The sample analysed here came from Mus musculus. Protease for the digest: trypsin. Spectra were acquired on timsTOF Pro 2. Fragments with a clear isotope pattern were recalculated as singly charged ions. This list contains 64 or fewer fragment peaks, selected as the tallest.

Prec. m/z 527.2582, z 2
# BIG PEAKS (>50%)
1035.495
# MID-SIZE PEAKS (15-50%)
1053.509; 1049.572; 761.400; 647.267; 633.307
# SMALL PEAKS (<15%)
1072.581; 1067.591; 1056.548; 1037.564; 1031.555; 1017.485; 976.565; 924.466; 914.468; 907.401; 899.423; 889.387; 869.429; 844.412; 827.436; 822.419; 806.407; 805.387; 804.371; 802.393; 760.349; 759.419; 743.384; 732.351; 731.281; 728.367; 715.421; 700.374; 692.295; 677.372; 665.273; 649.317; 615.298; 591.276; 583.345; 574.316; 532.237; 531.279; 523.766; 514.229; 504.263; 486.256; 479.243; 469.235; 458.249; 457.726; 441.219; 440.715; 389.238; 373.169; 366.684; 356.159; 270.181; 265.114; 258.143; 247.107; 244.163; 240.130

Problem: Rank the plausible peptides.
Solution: EYKEDLEK [99%]

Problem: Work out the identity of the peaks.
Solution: 761.40 [y6], 1053.51 [precursor], 633.31 [y5], 647.27 [b5-H2O], 924.47 [y7], 615.30 [y5-H2O], 389.24 [y3], 504.26 [y4], 265.11 [a2], 532.24 [b4-H2O], 760.35 [b6-H2O], 258.14 [y2-H2O], 665.27 [b5], 743.38 [y6-H2O], 486.26 [y4-H2O], 373.17 [KED internal], 907.40 [b7], 889.39 [b7-H2O]

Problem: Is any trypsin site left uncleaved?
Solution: Count: 1. Location: after K3.